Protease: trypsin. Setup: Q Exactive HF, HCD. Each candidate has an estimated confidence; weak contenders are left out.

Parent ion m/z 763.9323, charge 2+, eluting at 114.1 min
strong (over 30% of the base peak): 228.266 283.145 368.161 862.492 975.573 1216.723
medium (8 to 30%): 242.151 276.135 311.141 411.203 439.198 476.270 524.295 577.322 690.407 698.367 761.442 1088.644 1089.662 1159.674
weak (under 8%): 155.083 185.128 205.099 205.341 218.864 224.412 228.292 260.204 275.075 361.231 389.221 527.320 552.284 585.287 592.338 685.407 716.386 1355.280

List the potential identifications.
YFGAIITAITDTIK (confidence 0.90)

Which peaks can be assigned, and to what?
476.270: y4
577.322: y5
690.407: y6
761.442: y7
862.492: y8
975.573: y9
1216.723: y12
311.141: b2
368.161: b3
439.198: b4
552.284: b5
283.145: a2
411.203: a4
185.128: int. AI
205.099: int. FG
242.151: int. GAI
276.135: int. FGA
389.221: int. FGAI

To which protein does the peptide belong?
Apolipophorins (DBV15_00558, A0A4S2KSG0, Temnothorax longispinosus), residues 2577 to 2590.

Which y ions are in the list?
y4, y5, y6, y7, y8, y9 and y12.

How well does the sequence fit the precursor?
Referenced to the computed m/z of 763.9269, the error is +7.1 ppm.